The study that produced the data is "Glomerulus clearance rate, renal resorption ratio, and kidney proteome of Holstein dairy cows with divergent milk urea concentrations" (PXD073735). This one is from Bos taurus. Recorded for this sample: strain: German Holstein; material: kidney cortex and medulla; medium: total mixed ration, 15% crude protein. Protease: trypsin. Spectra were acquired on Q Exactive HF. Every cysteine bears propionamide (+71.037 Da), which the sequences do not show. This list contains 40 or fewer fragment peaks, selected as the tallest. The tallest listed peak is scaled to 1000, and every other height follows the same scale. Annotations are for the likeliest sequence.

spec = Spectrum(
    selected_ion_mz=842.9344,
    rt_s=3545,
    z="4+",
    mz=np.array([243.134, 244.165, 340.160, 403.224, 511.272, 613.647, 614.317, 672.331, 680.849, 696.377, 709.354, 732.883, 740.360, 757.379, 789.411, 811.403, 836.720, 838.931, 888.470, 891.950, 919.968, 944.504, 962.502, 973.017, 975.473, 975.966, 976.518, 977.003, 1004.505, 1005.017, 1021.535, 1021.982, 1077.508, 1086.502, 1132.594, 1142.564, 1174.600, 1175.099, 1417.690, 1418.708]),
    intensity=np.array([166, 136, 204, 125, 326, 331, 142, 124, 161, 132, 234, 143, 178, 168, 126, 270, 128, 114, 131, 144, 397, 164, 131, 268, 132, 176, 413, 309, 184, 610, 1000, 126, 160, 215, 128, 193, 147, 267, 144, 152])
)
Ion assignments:
- 340.160: int PGGQ
- 511.272: y9^2
- 613.647: b18^3
- 672.331: y13-NH3^2
- 680.849: y13^2
- 696.377: y6
- 709.354: y14^2
- 732.883: b14^2
- 757.379: y15-NH3^2
- 811.403: y7
- 919.968: b18^2
- 976.518: b19^2
- 1004.505: y9-NH3
- 1005.017: b20^2
- 1021.535: y9
- 1174.600: b24^2
- 1175.099: b24^2 isotope
Suggested sequence: PPERPQQLPHGLGGIGM[Oxidation]GLGPGGQPIDANHLNK
Probability: 55%
Runners-up: another sequence or form, probability 45%
Observed mass: 3367.708 Da